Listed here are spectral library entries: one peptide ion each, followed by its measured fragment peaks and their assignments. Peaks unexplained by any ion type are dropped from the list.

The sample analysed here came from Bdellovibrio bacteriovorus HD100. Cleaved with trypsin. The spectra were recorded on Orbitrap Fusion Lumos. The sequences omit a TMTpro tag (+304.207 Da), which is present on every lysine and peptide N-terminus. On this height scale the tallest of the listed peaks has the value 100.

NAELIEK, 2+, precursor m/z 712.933
mz:305.214; height:29; assignment:cleaved tag
mz:391.262; height:6; assignment:a1
mz:419.256; height:49; assignment:b1
mz:451.318; height:69; assignment:y1
mz:462.300; height:11; assignment:a2
mz:490.294; height:27; assignment:b2
mz:562.350; height:10; assignment:y2-H2O
mz:580.361; height:74; assignment:y2
mz:591.338; height:11; assignment:a3
mz:619.335; height:88; assignment:b3
mz:693.445; height:53; assignment:y3
mz:703.929; height:18; assignment:prec-H2O++
mz:704.420; height:37; assignment:prec-NH3++
mz:732.419; height:100; assignment:b4
mz:806.528; height:40; assignment:y4
mz:817.511; height:8; assignment:a5
mz:845.503; height:76; assignment:b5
mz:935.572; height:20; assignment:y5
mz:946.548; height:6; assignment:a6
mz:974.545; height:52; assignment:b6
mz:1006.605; height:27; assignment:y6
Confidence: 99%

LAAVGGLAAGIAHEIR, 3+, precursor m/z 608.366
mz:175.118; height:100; assignment:y1
mz:288.202; height:11; assignment:y2
mz:305.214; height:14; assignment:cleaved tag
mz:390.302; height:13; assignment:a1
mz:418.298; height:37; assignment:b1
mz:433.744; height:12; assignment:y8++
mz:489.333; height:41; assignment:b2
mz:560.372; height:76; assignment:b3
mz:625.340; height:36; assignment:y5
mz:659.439; height:18; assignment:b4
mz:773.482; height:100; assignment:b6
mz:795.443; height:53; assignment:y7
mz:866.484; height:50; assignment:y8
mz:937.519; height:41; assignment:y9
mz:1164.640; height:16; assignment:y12
Confidence: 99%

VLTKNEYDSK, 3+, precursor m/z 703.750
mz:305.214; height:58; assignment:cleaved tag
mz:376.286; height:35; assignment:a1
mz:404.282; height:92; assignment:b1
mz:451.321; height:42; assignment:y1
mz:517.366; height:36; assignment:b2
mz:525.860; height:17; assignment:b4++
mz:538.351; height:100; assignment:y2
mz:582.881; height:16; assignment:b5++
mz:618.413; height:21; assignment:b3
mz:647.401; height:34; assignment:b6++
mz:653.377; height:36; assignment:y3
mz:697.746; height:21; assignment:prec-H2O+++
mz:728.934; height:17; assignment:b7++
mz:746.416; height:16; assignment:y7++
mz:786.450; height:59; assignment:b8++
mz:796.939; height:25; assignment:y8++
mz:816.440; height:44; assignment:y4
mz:829.967; height:11; assignment:b9++
mz:853.482; height:55; assignment:y9++
mz:1059.527; height:33; assignment:y6
mz:1571.892; height:9; assignment:b8
Confidence: 99%